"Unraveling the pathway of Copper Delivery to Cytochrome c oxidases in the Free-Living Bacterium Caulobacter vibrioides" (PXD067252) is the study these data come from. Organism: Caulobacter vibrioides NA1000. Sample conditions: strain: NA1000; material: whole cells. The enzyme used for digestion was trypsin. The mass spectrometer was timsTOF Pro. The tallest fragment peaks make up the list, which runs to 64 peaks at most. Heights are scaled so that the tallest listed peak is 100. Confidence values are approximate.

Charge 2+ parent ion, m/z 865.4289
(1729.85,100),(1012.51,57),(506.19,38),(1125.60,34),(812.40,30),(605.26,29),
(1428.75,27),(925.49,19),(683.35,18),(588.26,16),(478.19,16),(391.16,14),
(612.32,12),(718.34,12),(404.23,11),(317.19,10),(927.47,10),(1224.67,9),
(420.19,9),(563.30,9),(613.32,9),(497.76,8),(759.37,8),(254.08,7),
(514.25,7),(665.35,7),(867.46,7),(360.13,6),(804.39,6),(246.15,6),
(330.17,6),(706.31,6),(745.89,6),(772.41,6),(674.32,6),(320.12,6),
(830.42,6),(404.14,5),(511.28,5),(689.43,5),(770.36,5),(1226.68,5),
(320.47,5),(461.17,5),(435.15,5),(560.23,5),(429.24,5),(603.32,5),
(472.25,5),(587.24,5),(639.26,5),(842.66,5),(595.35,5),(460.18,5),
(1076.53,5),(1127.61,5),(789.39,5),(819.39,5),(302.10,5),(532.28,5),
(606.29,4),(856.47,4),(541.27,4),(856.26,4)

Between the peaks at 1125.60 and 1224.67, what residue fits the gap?
Here the gap is 99.07, a match for valine (V) with its residue mass of 99.07.

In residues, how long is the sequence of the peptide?
The peptide has 17 residues.

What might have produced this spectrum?
ADDGFVLSLEAAHSAAR
Match confidence: confident, 99%
Other candidates: none

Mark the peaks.
246.15 y2, 302.10 b3, 317.19 y3, 330.17 SLE internal, 404.23 y4, 435.15 DDGF internal, 478.19 a5, 497.76 y10-H2O 2+, 506.19 b5, 541.27 y5, 563.30 y11 2+, 587.24 b6-H2O, 605.26 b6, 612.32 y6, 665.35 y7-H2O, 683.35 y7, 718.34 b7, 812.40 y8, 925.49 y9, 1012.51 y10, 1125.60 y11, 1224.67 y12, 1428.75 y14, 1729.85 p

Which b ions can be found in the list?
b3, b5, b6 and b7.

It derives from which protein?
L-aspartate oxidase (nadB, Q9A4C3), residues 111 to 127.

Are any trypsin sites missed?
None.